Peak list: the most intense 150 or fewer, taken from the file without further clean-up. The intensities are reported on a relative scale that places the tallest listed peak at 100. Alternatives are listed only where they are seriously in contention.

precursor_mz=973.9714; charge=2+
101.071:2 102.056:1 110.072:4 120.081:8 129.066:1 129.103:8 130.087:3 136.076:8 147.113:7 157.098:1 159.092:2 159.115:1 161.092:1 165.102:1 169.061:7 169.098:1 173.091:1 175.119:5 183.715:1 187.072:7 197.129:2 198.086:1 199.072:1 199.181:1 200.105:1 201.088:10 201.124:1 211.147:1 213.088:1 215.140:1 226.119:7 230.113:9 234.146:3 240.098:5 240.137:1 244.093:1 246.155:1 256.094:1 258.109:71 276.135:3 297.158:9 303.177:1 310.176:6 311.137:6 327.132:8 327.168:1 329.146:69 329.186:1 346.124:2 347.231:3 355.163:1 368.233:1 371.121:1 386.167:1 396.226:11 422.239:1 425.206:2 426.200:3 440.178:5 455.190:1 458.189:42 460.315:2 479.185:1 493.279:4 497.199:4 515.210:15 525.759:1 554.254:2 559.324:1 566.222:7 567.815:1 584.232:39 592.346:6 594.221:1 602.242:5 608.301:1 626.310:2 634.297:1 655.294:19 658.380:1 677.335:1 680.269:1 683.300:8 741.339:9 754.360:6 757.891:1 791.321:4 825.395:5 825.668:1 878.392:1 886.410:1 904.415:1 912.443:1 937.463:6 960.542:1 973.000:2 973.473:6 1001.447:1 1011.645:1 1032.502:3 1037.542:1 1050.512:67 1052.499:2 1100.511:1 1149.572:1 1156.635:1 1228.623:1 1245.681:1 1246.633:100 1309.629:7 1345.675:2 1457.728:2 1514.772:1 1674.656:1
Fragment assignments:
* 147.11 = y1
* 310.18 = y2
* 425.21 = y3
* 655.29 = y5
* 754.36 = y6
* 825.40 = y7
* 1050.51 = y9
* 525.76 = y9++
* 1149.57 = y10
* 1246.63 = y11
* 187.07 = b2
* 258.11 = b3
* 329.15 = b4
* 458.19 = b5
* 515.21 = b6
* 602.24 = b7
* 129.10 = y1-H2O
* 130.09 = y1-NH3
* 1032.50 = y9-H2O
* 1228.62 = y11-H2O
* 169.06 = b2-H2O
* 240.10 = b3-H2O
* 311.14 = b4-H2O
* 440.18 = b5-H2O
* 497.20 = b6-H2O
* 584.23 = b7-H2O
* 683.30 = b8-H2O
* 102.06 = a1
* 230.11 = a3
* 129.07 = internal-GA
* 173.09 = internal-AE-CO
* 197.13 = internal-VP
* 200.11 = internal-QA
* 201.09 = internal-AE
* 201.12 = internal-VT
* 226.12 = internal-PQ
* 297.16 = internal-PQA
* 346.12 = internal-TED
* 396.23 = internal-VPQA
* 422.24 = internal-PVPQ
* 493.28 = internal-PVPQA
* 592.35 = internal-PVPQAV
* 101.07 = immonium Q
* 136.08 = immonium Y
Peptide: (ac)-SGAAEGSVPVPQAVTEDYK
Certainty: very high
Mods: acetylation on the N-terminus
Molecular formula: C84H131N21O32
Mass error: +0.7 ppm
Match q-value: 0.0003
Species: Trypanosoma brucei
Order taken from the database: S1-G2, P11-Q12, T15-E16

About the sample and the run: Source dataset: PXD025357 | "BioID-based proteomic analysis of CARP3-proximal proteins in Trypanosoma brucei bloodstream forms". The sample comes from Trypanosoma brucei. The study asks which proteins lie close to the flagellar tip protein CARP3, which is needed for social motility and tsetse fly salivary gland colonization in Trypanosoma brucei. Experimental condition: material: cells; time: bloodstream form. Protein cleavage by trypsin. Analysis was carried out on Q Exactive. Processing: isotope clusters collapsed and converted to charge 1; other peaks left as measured.